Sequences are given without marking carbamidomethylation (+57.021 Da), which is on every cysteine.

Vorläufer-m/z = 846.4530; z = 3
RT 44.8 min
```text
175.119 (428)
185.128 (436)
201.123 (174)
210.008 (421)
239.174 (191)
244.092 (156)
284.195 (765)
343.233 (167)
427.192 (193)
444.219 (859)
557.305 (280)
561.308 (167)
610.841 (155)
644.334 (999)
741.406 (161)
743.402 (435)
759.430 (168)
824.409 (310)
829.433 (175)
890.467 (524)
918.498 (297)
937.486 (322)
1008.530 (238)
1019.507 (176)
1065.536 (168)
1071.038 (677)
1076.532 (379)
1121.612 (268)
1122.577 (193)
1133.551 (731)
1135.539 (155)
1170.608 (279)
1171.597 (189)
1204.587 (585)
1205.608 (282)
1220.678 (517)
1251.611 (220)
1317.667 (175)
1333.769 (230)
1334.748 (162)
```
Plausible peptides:
- LAVLPQRPDMVIAGGEFVSLPGDR	99%
Elemental formula: C113H185N31O33S; Theoretical neutral mass: 2536.3472 Da; Mass error: -3.9 ppm; Protein match: Toxolysin TLN4 (TGGT1_206510, S7UUS1); Stretches of unproven order: L1-A2, P5-M10, P21-D23
Matched peaks: 175.119 is y1, 185.128 is b2, 201.123 is SL internal, 244.092 is GGE internal, 284.195 is b3, 427.192 is y4-NH3, 444.219 is y4, 557.305 is y5, 561.308 is b10++, 610.841 is b11++, 644.334 is y6, 743.402 is y7, 890.467 is y8, 1019.507 is y9, 1071.038 is y20++, 1076.532 is y10, 1121.612 is b10, 1133.551 is y11, 1204.587 is y12, 1220.678 is b11, 1317.667 is y13, 1333.769 is b12

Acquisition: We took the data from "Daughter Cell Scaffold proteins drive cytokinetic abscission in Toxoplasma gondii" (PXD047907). Species of origin: Toxoplasma gondii GT1. The sample: material: tachyzoites. Proteolysis was carried out with trypsin. For these measurements the instrument was Q Exactive.